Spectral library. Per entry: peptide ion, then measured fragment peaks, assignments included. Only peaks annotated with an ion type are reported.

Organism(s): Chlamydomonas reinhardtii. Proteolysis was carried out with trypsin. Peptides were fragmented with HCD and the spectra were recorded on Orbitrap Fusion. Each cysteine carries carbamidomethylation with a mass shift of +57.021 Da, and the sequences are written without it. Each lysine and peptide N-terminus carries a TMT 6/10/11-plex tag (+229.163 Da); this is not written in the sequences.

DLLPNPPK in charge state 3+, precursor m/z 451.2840
184.109:3 [int(PN-CO)] 212.103:14 [int(PN)] 230.171:9 [whole tag] 237.168:8 [y2++] 285.694:27 [y3++] 345.197:17 [b1] 376.276:27 [y1] 430.287:11 [a2]
458.282:54 [b2] 473.329:80 [y2] 543.371:12 [a3] 552.372:3 [y3-H2O] 570.382:38 [y3] 571.368:100 [b3] 667.403:2 [y4-NH3] 668.419:3 [b4]
684.427:2 [y4] 754.468:6 [a5] 782.463:22 [b5]
Confidence: almost certain, 99%

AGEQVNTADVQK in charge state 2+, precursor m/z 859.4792
230.170:99 [whole tag] 301.208:21 [b1] 376.276:51 [y1] 487.267:31 [b3] 504.336:23 [y2] 603.402:69 [y3] 615.330:49 [b4] 686.402:13 [a5]
714.397:29 [b5] 718.434:24 [y4] 789.471:17 [y5] 828.446:23 [b6] 850.466:42 [precursor-H2O++] 850.971:80 [precursor-NH3++] 890.516:28 [y6] 929.501:25 [b7]
1000.530:13 [b8] 1004.559:44 [y7] 1103.624:26 [y8] 1115.552:100 [b9] 1214.615:36 [b10] 1231.696:20 [y9] 1342.693:20 [b11] 1360.705:23 [y10]
1417.754:26 [y11]
Confidence: almost certain, 99%

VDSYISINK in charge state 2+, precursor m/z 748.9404
230.171:100 [whole tag] 301.243:21 [a1] 329.239:26 [b1] 376.277:34 [y1] 444.267:60 [b2] 490.318:34 [y2] 531.298:18 [b3] 603.409:17 [y3]
666.368:15 [a4] 690.436:52 [y4] 694.361:38 [b4] 739.938:20 [precursor-H2O++] 740.435:30 [precursor-NH3++] 803.521:26 [y5] 807.447:40 [b5] 894.480:28 [b6]
1007.559:22 [b7] 1053.618:44 [y7] 1168.646:41 [y8]
Confidence: almost certain, 99%